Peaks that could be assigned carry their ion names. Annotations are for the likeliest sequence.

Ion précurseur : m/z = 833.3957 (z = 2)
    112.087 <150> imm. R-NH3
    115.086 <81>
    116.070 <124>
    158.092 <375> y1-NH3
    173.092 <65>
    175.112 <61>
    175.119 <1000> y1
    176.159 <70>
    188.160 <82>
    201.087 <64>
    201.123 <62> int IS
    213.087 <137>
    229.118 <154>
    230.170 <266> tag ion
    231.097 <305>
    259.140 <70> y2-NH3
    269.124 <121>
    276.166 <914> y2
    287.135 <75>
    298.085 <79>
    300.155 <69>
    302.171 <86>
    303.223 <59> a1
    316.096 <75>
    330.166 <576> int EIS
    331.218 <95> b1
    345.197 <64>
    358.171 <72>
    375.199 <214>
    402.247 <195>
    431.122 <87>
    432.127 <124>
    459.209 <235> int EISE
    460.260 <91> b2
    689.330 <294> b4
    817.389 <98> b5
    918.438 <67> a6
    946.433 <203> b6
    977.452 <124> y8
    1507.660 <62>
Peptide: (+229.16)-TENDQEISEDTR
P(correct): 0.99
Other candidates: none
Theoretical neutral mass: 1664.7692 Da
Mass error: +4.6 ppm
Bond coverage: 7 of 11
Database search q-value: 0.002
Organism: Homo sapiens
Precursor neutral mass: 1664.777 Da
Order not shown by the fragments: N3-D4, I7-D10

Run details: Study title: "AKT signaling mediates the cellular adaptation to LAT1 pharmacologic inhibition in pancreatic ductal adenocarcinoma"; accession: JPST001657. Taxonomy: Homo sapiens. The sample: strain: MIA PaCa-2; material: cells. Protease for the digest: trypsin. The experiment used Q Exactive as its mass spectrometer.